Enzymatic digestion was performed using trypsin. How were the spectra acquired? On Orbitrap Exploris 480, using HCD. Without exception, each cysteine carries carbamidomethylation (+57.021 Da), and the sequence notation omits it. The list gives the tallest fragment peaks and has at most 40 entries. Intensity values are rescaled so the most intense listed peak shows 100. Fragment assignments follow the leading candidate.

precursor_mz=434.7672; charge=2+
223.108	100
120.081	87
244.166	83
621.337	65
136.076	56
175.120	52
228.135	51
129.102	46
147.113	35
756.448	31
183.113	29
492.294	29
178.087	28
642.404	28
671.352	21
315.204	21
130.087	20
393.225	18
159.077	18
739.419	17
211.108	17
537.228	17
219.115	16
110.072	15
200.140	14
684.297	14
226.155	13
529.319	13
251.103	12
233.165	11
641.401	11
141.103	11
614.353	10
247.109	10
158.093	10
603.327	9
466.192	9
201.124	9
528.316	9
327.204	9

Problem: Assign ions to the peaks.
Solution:
| m/z | ion |
|---|---|
| 129.102 | y1-H2O |
| 130.087 | y1-NH3 |
| 147.113 | y1 |
| 200.140 | a2 |
| 211.108 | b2-NH3 |
| 226.155 | y2-H2O |
| 228.135 | b2 |
| 244.166 | y2 |
| 315.204 | y3 |
| 327.204 | internal-LNV |
| 528.316 | y5 |
| 641.401 | y6 |

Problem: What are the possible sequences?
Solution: LNLNVAPK, 99%

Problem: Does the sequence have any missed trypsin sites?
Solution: None were missed.

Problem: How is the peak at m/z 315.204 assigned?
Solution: The ion at m/z 315.204 is y3, corresponding to the last 3 residues (APK), charge 1+.

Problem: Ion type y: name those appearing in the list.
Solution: y1, y2, y3, y5 and y6.

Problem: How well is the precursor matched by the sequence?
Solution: m/z (calc) = 434.7662; error = +2.4 ppm.